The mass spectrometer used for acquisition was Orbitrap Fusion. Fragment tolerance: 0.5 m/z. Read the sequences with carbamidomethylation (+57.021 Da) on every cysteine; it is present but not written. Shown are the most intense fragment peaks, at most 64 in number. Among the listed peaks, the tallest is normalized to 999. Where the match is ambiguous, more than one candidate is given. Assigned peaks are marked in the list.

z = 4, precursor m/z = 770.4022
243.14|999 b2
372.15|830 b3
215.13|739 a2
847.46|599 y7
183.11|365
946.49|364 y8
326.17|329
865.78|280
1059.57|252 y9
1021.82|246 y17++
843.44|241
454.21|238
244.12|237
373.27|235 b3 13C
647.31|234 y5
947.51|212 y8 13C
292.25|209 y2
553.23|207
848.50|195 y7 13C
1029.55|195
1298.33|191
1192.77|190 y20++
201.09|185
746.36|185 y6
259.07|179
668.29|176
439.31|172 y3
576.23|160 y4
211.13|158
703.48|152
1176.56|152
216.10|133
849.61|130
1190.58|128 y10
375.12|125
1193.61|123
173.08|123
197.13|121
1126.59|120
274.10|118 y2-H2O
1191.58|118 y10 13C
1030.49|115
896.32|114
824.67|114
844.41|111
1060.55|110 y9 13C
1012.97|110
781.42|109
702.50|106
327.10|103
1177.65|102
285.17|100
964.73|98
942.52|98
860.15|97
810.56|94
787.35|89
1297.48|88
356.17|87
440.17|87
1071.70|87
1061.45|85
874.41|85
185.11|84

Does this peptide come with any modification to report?
Yes. Mods: a heavy SILAC label on K13 and a heavy SILAC label on K26.

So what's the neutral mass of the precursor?
That works out to 3077.580 Da: (m/z − 1.00728) × 4.

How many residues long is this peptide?
26 residues.

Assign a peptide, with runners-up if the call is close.
IEEIPLDQVDIDK[Label:13C(6)15N(2)]ENEMLVTVAHFHK[Label:13C(6)15N(2)]
Probability: 99%

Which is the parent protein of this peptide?
Ubiquitin carboxyl-terminal hydrolase 7 (USP7, Q93009), residues 972 to 997.

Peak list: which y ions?
y2, y3, y4, y5, y6, y7, y8, y9, y10, y17 and y20.

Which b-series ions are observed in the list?
b2 and b3.